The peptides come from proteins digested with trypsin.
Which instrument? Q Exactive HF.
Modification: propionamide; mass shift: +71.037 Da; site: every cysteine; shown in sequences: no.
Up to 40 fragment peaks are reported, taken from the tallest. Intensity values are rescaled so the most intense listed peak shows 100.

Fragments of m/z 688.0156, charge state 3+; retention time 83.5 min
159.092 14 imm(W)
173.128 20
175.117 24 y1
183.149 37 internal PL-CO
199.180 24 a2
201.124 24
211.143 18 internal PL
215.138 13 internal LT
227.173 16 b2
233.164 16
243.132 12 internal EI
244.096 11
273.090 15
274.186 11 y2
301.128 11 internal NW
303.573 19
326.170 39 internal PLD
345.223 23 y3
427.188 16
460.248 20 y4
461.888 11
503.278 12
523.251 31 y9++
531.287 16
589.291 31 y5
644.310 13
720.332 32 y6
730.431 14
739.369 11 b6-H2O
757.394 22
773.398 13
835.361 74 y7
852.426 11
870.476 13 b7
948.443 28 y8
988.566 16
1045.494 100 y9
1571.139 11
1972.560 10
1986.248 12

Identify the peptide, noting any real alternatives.
ILTNWEIFPLDMEDAVR
Match confidence: 0.99

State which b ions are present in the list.
b2 and b7.

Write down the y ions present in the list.
y1, y2, y3, y4, y5, y6, y7, y8 and y9.